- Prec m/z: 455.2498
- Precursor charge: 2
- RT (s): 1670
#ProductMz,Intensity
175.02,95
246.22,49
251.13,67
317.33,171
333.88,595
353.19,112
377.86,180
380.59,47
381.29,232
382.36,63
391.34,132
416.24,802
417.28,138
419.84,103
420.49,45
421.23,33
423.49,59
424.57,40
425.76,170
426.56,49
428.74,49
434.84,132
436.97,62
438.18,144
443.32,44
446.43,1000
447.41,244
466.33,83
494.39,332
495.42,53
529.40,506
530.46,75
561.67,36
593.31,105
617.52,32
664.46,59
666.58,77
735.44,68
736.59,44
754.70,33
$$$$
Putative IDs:
- AGDHIVAAR | confident, 99%
Mods: none; Formula: C38H64N14O12; Error: +2.5 ppm; Matched intensity: 76%; Bond coverage: 8 of 8; Protein match: O-succinylhomoserine sulfhydrylase (metZ, A0ABF7QHX9); Position in protein: 99-107; Taxon: Rhizobium leguminosarum; Order not shown by the fragments: none
Explained peaks:
175.02 → y1+ +R
246.22 → y2+ +A
317.33 → y3+ +A
416.24 → y4+ +V
529.40 → y5+ +I
666.58 → y6+ +H
333.88 → y6++
391.34 → y7++ +D
419.84 → y8++ +G
381.29 → b4+
494.39 → b5+ +I
593.31 → b6+ +V
664.46 → b7+ +A
735.44 → b8+ +A
353.19 → a4+
466.33 → a5+
446.43 → parent-H2O++
382.36 → b4+ iso1
417.28 → y4+ iso1
495.42 → b5+ iso1
530.46 → y5+ iso1

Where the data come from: Bacteroid proteomes of near isogenic Rhizobium leguminosarum strains were compared between pea nodules (bv. viciae A34) and common bean nodules (bv. phaseoli 4292). Absolute protein abundance was measured with a Hi3 spike-in standard, using three biological replicates each run three times. Sample conditions: material: root nodule bacteroids. Proteolysis: trypsin. Recorded with CID fragmentation (instrument: LTQ Orbitrap). Fragments were measured at unit resolution, so match them within 0.5 m/z.